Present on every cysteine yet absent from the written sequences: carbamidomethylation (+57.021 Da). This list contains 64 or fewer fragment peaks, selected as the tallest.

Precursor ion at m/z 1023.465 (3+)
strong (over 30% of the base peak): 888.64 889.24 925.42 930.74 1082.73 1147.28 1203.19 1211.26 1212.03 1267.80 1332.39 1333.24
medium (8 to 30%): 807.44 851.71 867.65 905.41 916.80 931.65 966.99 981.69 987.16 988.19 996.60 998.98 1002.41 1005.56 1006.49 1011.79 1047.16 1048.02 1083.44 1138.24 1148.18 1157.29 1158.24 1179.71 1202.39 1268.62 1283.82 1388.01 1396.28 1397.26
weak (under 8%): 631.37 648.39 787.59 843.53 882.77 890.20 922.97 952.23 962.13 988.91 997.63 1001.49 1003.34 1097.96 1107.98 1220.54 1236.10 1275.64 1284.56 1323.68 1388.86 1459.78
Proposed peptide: YNQEIQEAMIFENHYTQYTM(ox)ETLR
Probability: 98%
Backbone bonds with an ion: 10 of 23
Organism: Magallana gigas
Neutral mass: 3067.373 Da
Order taken from the database: Y1-N2, E12-R24
Matched peaks: y13^2 851.71, y15^2 981.69, y16^2 1047.16, y17^2 1082.73, y18^2 1147.28, y19^2 1211.26, y20^2 1267.80, y21^2 1332.39, y21^3 888.64, y22^2 1396.28, b7 905.41, b10 1220.54, y18-H2O^2 1138.24, b5-NH3 631.37

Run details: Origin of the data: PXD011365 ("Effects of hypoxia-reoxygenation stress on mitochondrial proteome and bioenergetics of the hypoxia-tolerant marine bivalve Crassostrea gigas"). Source species: Magallana gigas. The sample: material: gill mitochondria; extract: phosphoprotein-enriched mitochondrial proteins. Digestion enzyme: trypsin. Fragment tolerance: 0.5 m/z.